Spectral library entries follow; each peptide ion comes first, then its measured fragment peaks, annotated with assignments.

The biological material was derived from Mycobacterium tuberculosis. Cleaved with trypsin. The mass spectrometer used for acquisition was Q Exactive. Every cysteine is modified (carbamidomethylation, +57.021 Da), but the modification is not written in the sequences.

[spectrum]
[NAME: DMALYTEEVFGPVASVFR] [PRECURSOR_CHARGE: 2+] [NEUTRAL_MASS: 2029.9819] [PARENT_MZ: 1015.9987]
peak	质荷比	相对强度 (%)	归属
1	101.07	4
2	120.08	6	imm F
3	129.10	6
4	136.08	9	imm Y
5	157.13	5	internal-AL-CO
6	171.08	5
7	175.12	17	y1
8	185.13	6	internal-AL
9	197.13	5	internal-PV
10	201.12	6	internal-EV-CO
11	211.15	4
12	219.08	24	a2
13	229.12	4	internal-EV
14	231.10	7	internal-TE
15	245.08	4
16	247.08	54	b2
17	247.11	5
18	248.08	4
19	259.09	3	internal-EE
20	277.16	4
21	304.95	8
22	305.16	5	y2-NH3
23	316.17	6	internal-MAL
24	318.11	100	b3
25	319.12	10
26	322.19	8	y2
27	360.14	7	internal-TEE
28	376.15	5
29	403.20	4	a4
30	421.26	6	y3
31	431.19	28	b4
32	433.20	4
33	436.16	8
34	463.22	5
35	508.28	13	y4
36	518.26	5
37	523.21	5
38	530.20	5
39	579.32	12	y5
40	594.26	8	b5
41	643.27	4
42	695.31	5	b6
43	754.30	4
44	775.44	36	y7
45	832.47	78	y8
46	834.46	5
47	894.50	4
48	935.37	5	b8-H2O
49	953.37	4	b8
50	966.56	4
51	979.30	5
52	979.53	88	y9
53	980.55	36
54	981.54	9
55	1078.59	28	y10
56	1079.61	16
57	1207.66	31	y11
58	1208.64	14
59	1336.68	22	y12
60	1437.72	37	y13
61	1582.80	4	y14-H2O
62	1600.81	19	y14
63	1601.83	13
64	1602.80	6
Confidence: high, 99%

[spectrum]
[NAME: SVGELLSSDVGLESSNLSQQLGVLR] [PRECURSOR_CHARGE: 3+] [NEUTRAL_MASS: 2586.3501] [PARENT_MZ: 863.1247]
peak	质荷比	相对强度 (%)	归属
1	102.06	24	imm E
2	104.05	14
3	110.07	36
4	120.08	64
5	129.10	48
6	136.07	61
7	143.12	28
8	158.09	13	y1-NH3
9	159.08	12
10	159.09	20
11	159.11	32	a2
12	169.13	14
13	171.11	33
14	171.15	12
15	173.13	16
16	175.12	100	y1
17	181.06	12
18	181.10	16
19	183.15	17
20	185.13	15
21	187.07	19
22	187.11	27	b2
23	197.13	12
24	199.07	13
25	199.18	15
26	201.12	23
27	212.11	14
28	213.09	18
29	215.14	23
30	216.10	12
31	226.12	14	b3-H2O
32	227.10	19
33	228.14	15
34	240.13	13
35	243.13	14
36	244.13	18	b3
37	244.16	13
38	288.21	34	y2
39	300.15	36	internal-GEL
40	355.16	14	b4-H2O
41	373.18	19	b4
42	402.25	12
43	444.29	44	y4
44	445.30	13
45	451.22	13
46	468.25	21	b5-H2O
47	486.25	13	b5
48	487.25	12
49	557.38	23	y5
50	685.44	30	y6
51	813.48	33	y7
52	823.49	22
53	844.46	14
54	900.54	67	y8
55	901.52	30
56	942.50	14	y18-H2O^2+
57	991.59	14
58	1013.60	19	y9
59	1127.65	15	y10
60	1173.65	14
61	1301.70	20	y12
62	1336.68	27
63	1337.73	17
64	1496.70	14
Confidence: high, 99%